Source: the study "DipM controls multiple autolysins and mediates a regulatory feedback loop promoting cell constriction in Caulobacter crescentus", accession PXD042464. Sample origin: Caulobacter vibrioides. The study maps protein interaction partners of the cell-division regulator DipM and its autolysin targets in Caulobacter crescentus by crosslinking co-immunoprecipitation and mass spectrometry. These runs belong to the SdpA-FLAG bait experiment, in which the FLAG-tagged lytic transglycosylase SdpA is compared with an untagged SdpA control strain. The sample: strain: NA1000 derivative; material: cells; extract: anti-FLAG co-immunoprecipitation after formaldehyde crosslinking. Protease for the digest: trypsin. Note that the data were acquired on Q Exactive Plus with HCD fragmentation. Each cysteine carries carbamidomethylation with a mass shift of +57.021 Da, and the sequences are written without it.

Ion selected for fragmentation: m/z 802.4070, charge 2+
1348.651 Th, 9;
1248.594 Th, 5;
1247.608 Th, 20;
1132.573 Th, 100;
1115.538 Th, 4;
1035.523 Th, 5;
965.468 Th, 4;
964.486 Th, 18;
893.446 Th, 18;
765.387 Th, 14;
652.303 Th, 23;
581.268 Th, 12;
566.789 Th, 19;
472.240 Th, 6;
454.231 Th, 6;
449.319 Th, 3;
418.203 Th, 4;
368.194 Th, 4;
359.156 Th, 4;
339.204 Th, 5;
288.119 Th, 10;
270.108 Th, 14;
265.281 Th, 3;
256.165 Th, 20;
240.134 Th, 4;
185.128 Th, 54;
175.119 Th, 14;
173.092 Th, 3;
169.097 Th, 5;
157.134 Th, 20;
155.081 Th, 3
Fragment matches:
155.081 int(AT-H2O)
157.134 a2
169.097 int(PA)
173.092 int(AT)
175.119 y1
185.128 b2
240.134 int(PAA)
256.165 b3
270.108 int(ATD-H2O)
288.119 int(ATD)
339.204 b4-H2O
359.156 int(AATD)
368.194 int(PAAQ)
418.203 y3
454.231 b5-H2O
472.240 b5
566.789 y10²⁺
581.268 y4
652.303 y5
765.387 y6
893.446 y7
964.486 y8
1035.523 y9
1115.538 y10-NH3
1132.573 y10
1247.608 y11
1348.651 y12
Peptide: LAATDPAAQIAYQDR, very strong, 99%
PTMs: none | Formula: C69H110N20O24 | Theoretical neutral mass: 1602.8002 Da | Precursor mass error: -0.5 ppm | Intensity explained: 97% | From protein: ABC transporter permease (CCNA_01588, A0A0H3C9T8) | Position in protein: 367-381 | Order taken from the database: L1-A2, Q13-D14